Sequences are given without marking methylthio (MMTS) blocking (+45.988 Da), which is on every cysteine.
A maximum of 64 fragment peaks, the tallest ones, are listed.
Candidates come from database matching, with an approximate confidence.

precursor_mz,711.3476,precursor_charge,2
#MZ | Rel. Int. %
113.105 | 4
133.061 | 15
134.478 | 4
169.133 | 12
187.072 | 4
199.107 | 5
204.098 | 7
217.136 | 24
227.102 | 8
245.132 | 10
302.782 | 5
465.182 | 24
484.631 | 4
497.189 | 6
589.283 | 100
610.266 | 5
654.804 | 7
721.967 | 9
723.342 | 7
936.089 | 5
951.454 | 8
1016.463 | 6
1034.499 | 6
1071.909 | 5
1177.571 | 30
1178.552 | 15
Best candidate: IMPEDIIINCSK
Conf.: secure
Intensity explained: 62%; Bonds covered: 6 of 11; From protein: DNA topoisomerase 1 (TOP1, P11387); Measured neutral mass: 1420.681 Da; Order taken from the database: P3-E4, D5-I6, N9-K12
Peaks accounted for: {"y4+": 497.19, "y5+": 610.27, "y6+": 723.34, "y8+": 951.45, "y10+": 1177.57, "y10++": 589.28, "y11++": 654.80, "b2+": 245.13, "a2+": 217.14, "internal-PE-CO": 199.11, "internal-PE": 227.10}

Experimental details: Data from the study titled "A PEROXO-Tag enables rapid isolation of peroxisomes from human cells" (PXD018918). The material is from Homo sapiens. The study introduces a peroxisome-targeted 3XHA epitope tag (PEROXO-Tag) and an anti-HA immunoprecipitation workflow for rapid isolation of peroxisomes from HEK293T cells, characterised by proteomics. Recorded for this sample: strain: HEK293T; material: whole-cell lysate; extract: none (whole-cell digest); pool: Control-PEROXO and HA-PEROXO cells combined, high pH fractionated. For digestion, trypsin was used. Note that the instrument was Q Exactive HF-X.